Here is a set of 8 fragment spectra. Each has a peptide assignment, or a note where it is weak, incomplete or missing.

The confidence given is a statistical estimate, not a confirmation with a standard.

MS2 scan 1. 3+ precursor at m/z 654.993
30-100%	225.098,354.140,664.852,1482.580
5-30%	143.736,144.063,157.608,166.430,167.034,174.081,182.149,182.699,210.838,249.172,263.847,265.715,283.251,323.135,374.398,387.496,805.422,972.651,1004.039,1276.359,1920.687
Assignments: b2 = 225.098 | b3 = 354.140 | y16²⁺ = 805.422
Proposed peptides: {"SHEPNAPGSAGIQTSEKPR": 0.60}

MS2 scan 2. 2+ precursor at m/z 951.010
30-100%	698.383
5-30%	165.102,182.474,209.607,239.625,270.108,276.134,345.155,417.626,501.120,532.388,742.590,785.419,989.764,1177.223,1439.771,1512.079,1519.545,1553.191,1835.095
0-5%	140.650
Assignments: b2 = 276.134 | b3-H2O = 345.155 | y6 = 698.383 | y7 = 785.419 | y13 = 1439.771
Proposed peptides: {"FQSVQIQATLSPPQQTK": 0.90}
Chemical formula: C84H137N23O27
Matched intensity: 54%
Bonds covered: 4 of 16

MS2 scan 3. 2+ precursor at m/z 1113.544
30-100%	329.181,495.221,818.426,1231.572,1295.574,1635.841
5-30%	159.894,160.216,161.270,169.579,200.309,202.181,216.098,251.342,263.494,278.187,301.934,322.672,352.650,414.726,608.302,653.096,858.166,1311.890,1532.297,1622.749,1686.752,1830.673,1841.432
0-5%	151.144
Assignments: b2 = 216.098 | b3 = 329.181 | b7 = 818.426 | y10-CH4SO = 1231.572 | y10 = 1295.574
Proposed peptides: {"TNLIVNYLPQNM(+15.99)TQEEFR": 0.60}

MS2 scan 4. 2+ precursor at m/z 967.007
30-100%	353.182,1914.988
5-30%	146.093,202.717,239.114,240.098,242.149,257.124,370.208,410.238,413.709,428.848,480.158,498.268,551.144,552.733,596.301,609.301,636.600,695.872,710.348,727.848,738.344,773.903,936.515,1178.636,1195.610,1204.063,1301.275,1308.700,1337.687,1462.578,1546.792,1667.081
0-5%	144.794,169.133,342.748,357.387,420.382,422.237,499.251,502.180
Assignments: b2-H2O = 239.114 | b2-NH3 = 240.098 | internal-QL = 242.149 | b2 = 257.124 | b3-NH3 = 353.182 | b3 = 370.208 | b4 = 498.268 | internal-LQQE = 499.251 | y5 = 596.301 | b5-NH3 = 609.301 | y6 = 710.348 | b6-NH3 = 738.344 | y13-NH3²⁺ = 773.903 | y8 = 936.515 | y10 = 1178.636 | b11 = 1337.687 | y13-NH3 = 1546.792
Proposed peptides: {"QQLQQELELLNAYQSK": 0.90}
Chemical formula: C84H137N23O29
Matched intensity: 47%
Bonds covered: 7 of 15

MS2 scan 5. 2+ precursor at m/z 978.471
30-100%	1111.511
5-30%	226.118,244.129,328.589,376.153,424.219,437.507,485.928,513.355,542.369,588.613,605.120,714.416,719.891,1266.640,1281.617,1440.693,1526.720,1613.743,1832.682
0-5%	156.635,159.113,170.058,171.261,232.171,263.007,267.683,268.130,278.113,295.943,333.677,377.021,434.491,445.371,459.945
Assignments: b3-H2O = 226.118 | b3 = 244.129 | internal-YN = 278.113 | y3 = 424.219 | y10 = 1111.511 | y12 = 1281.617 | y15 = 1526.720 | y16 = 1613.743
Proposed peptides: {"GVSVSSGTGLPDMTGSVYNK": 0.90}
Chemical formula: C82H134N22O31S
Matched intensity: 58%
Bonds covered: 6 of 19

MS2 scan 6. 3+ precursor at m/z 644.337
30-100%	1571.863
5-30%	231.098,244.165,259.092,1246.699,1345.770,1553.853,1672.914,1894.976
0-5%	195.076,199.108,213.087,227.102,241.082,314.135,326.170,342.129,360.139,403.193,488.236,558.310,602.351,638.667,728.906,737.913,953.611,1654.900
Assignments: internal-TP = 199.108 | internal-PE = 227.102 | a2 = 231.098 | b2-H2O = 241.082 | y2 = 244.165 | b2 = 259.092 | internal-PEV = 326.170 | b3-H2O = 342.129 | b3 = 360.139 | y15³⁺ = 558.310 | y5 = 602.351 | precursor-NH3³⁺ = 638.667 | y13-H2O²⁺ = 728.906 | y13²⁺ = 737.913 | y11 = 1246.699 | y12 = 1345.770 | y14-H2O = 1553.853 | y14 = 1571.863 | y15-H2O = 1654.900 | y15 = 1672.914
Proposed peptides: {"EETPEVTKTSQVEKTPK": 0.90}
Chemical formula: C82H139N21O32
Matched intensity: 92%
Bonds covered: 7 of 16

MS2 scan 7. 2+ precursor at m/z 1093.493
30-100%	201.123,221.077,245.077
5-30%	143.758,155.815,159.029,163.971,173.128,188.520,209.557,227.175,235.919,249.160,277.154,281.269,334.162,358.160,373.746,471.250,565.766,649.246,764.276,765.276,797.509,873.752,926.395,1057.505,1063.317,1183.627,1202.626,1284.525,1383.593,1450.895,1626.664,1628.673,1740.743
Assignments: y2 = 221.077 | a2 = 249.160 | b2 = 277.154 | y3 = 334.162 | b14 = 1626.664
Proposed peptides: {"YLPDGSYEDWGVDELIISD": 0.60}

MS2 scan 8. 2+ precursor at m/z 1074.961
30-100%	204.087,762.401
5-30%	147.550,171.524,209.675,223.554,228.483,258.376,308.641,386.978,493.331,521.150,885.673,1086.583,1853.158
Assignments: y7 = 762.401
Proposed peptides: {"EKEHC(+57.02)DSEGEADAFDPGKK": 0.60}

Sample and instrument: Source species: Mus musculus. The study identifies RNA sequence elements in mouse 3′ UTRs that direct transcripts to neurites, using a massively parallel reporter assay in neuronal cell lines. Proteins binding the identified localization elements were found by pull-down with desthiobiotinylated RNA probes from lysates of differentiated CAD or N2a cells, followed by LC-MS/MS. Digested with trypsin. Note that the instrument was Q Exactive HF. Note that fragments of known charge are reported as if singly charged.